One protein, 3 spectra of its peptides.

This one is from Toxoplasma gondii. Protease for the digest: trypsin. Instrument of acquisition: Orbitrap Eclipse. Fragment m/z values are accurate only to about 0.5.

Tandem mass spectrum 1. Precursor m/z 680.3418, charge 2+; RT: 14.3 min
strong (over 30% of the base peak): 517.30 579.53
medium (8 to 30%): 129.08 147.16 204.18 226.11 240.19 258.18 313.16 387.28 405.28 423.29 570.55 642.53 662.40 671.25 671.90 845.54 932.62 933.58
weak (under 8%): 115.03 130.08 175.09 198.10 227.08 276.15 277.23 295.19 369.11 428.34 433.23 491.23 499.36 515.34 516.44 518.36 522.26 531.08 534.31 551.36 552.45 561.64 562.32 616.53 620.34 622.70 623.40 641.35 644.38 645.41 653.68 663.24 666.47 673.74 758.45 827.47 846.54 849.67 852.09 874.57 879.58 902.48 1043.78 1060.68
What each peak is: y_11²⁺ at 579.53, y_5 at 517.30, parent-H2O²⁺ at 671.25, y_9 at 932.62, y_8²⁺ at 423.29, y_1-H2O at 129.08, y_11-H2O²⁺ or b_11-NH3²⁺ at 570.55, y_9+i at 933.58, y_8 at 845.54, y_2 at 204.18, y_1 at 147.16, a_2 at 175.09, y_6 at 645.41, y_5+i at 518.36, y_7 at 758.45, b_4 at 428.34, y_10 at 1060.68, y_5-H2O at 499.36, b_5 at 515.34, y_8-H2O at 827.47, y_8+i at 846.54
Candidates:
#1 DSPQSSLKPSEGK (99%)

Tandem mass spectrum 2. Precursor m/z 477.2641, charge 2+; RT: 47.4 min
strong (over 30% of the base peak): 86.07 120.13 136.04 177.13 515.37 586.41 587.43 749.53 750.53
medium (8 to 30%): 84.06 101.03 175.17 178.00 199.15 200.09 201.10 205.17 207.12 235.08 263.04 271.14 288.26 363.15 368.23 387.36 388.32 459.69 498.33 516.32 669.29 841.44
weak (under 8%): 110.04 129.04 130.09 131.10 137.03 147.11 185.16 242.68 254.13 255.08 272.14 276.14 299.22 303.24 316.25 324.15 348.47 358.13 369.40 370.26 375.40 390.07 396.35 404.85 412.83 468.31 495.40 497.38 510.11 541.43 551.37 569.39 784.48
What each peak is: imm. Y at 136.04, y_6 at 749.53, y_5 at 586.41, a_2 at 177.13, imm. F at 120.13, imm. L/I at 86.07, y_4 at 515.37, y_6+i at 750.53, y_5+i at 587.43, y_1 at 175.17, y_3 at 387.36, b_3 at 368.23, b_2 at 205.17, y_4+i at 516.32, y_2 at 288.26, y_2-NH3 at 271.14, y_4-NH3 at 498.33, y_3+i at 388.32, parent-H2O²⁺ at 468.31, y_4-H2O at 497.38, y_5-NH3 at 569.39, y_6²⁺ at 375.40
Candidates:
#1 GFYAQVLR (99%)

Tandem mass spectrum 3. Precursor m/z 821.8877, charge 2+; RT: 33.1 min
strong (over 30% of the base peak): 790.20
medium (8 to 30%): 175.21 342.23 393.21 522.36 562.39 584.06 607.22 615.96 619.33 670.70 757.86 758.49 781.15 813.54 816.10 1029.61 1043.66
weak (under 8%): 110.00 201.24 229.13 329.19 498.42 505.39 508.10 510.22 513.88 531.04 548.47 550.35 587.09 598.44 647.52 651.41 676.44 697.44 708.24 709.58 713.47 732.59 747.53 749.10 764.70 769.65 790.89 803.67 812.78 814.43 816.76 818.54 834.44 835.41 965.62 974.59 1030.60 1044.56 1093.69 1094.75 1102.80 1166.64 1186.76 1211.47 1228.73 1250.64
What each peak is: y_11²⁺ at 615.96, a_5 at 522.36, y_3 at 393.21, b_3 at 342.23, y_5 or b_6 at 607.22, y_1 at 175.21, b_5 at 550.35, b_2 at 229.13, y_12²⁺ at 651.41, imm. H at 110.00, a_2 at 201.24, y_4 at 508.10, b_12 at 1250.64
Candidates:
#1 DLLAHGM[Oxidation]QGPVDAM[Oxidation]R (99%)

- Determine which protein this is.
  Carrier superfamily protein (TGME49_208560, S8FC35).

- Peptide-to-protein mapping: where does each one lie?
  GFYAQVLR (420-427), DSPQSSLKPSEGK (480-492), DLLAHGMQGPVDAMR (498-512).

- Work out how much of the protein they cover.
  Sequence coverage is 5% (36 of 670 residues).